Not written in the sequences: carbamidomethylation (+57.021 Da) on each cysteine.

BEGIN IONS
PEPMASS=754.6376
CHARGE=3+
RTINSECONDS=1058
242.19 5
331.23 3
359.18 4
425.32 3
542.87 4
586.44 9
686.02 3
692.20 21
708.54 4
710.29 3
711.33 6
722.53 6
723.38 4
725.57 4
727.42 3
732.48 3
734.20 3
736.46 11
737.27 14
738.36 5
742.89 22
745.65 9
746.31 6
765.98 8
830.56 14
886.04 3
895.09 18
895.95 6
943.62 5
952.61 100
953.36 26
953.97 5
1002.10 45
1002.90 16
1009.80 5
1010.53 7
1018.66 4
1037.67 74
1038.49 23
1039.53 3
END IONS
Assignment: STAVDEEDEDSPSECHTPEK (very likely)
Modifications: only the fixed ones
Monoisotopic mass: 2260.8914 Da
Precursor error: -0.2 ppm
Bonds covered: 9 of 19
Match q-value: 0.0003
Peptide ends: one end was not made by the enzyme
Order not fixed by the main ion series: S1-T2, D5-E6, E9-D10, P12-E14, C15-K20
Ions assigned: 242.19 is b3-H2O, 331.23 is a4, 359.18 is b4, 542.87 is y9++, 586.44 is y10++, 692.20 is y18+++, 708.54 is y12++, 732.48 is b7, 737.27 is b14-H2O++, 746.31 is b14++, 765.98 is y13++, 830.56 is y14++, 895.09 is y15++ or b16++, 952.61 is y16++, 1002.10 is y17++, 1037.67 is y18++

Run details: Experimental condition: run type: standard; material: synthetic tryptic peptide pool. Setup: Orbitrap Fusion ETD, CID. Fragment m/z values are accurate only to about 0.5. Sample: chemically synthesised peptides.